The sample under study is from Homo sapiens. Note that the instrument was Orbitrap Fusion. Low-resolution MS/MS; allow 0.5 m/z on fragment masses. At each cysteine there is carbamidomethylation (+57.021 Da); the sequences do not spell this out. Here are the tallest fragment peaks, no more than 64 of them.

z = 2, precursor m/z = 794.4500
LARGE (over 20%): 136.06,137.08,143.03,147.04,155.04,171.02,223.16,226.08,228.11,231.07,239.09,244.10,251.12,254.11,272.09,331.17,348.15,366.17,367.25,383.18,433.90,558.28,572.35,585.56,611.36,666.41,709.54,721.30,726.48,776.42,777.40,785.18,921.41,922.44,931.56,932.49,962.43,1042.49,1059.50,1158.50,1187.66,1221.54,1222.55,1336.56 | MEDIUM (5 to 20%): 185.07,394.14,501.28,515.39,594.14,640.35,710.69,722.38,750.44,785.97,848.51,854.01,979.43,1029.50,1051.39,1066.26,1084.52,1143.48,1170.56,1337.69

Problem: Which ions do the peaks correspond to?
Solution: 155.04 is y1; 254.11 is y2; 367.25 is y3; 666.41 is y6; 931.56 is y8; 1059.50 is y9; 1187.66 is y10; 709.54 is y12 2+; 171.02 is b2; 272.09 is b3; 922.44 is b8; 979.43 is b9; 1221.54 is b11; 611.36 is b11 2+; 137.08 is y1-H2O; 1170.56 is y10-NH3; 383.18 is b4-H2O; 640.35 is b6-NH3; 776.42 is b7-NH3; 962.43 is b9-NH3; 143.03 is a2; 244.10 is a3; 501.28 is a5; 785.18 is prec-H2O 2+; 932.49 is y8 isotope; 1222.55 is b11 isotope

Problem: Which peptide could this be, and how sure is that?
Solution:
  GITEQQK[Label:13C(6)15N(2)]EGLEIVK[Label:13C(6)15N(2)] [99%]

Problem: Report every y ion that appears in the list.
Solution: y1, y2, y3, y6, y8, y9, y10 and y12.

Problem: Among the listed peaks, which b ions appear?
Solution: b2, b3, b8, b9 and b11.

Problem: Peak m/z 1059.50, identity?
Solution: m/z 1059.50: y9, the last 9 residues (QKEGLEIVK), charge 1+.